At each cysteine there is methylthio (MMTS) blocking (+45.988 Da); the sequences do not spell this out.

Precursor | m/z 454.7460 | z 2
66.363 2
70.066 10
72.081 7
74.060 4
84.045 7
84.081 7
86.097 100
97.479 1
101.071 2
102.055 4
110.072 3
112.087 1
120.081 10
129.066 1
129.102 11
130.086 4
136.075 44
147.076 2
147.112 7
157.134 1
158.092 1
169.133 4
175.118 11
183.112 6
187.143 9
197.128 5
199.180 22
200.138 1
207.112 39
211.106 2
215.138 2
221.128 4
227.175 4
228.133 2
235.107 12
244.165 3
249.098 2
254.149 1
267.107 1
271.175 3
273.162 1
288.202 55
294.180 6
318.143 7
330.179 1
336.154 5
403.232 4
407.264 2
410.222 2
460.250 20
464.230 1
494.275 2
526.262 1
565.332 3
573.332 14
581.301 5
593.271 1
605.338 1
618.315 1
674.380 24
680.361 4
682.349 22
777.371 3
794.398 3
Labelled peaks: 175.118 y1, 288.202 y2, 403.232 y3, 460.250 y4, 573.332 y5, 674.380 y6, 235.107 b2, 336.154 b3, 158.092 y1-17, 271.175 y2-17, 410.222 y7-18(2+), 318.143 b3-18, 207.112 a2, 187.143 int TI-28, 197.128 int TI-18, 215.138 int TI, 74.060 immonium T, 86.097 immonium L/I, 112.087 immonium R-17, 136.075 immonium Y
Candidate peptides:
  AYTIGDIR	99%
Modifications: none | Chemical formula: C40H65N11O13 | Precursor mass error: +1.2 ppm | Intensity explained: 66% | Bond coverage: 6 of 7 | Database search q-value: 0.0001 | Order not fixed by the main ion series: A1-Y2

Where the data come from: Species: Saccharomyces cerevisiae. The sample: material: whole cell lysate, affinity pulldown eluate; medium: YPD; time: mid-exponential phase. The peptides come from proteins digested with trypsin. Recorded on Q Exactive.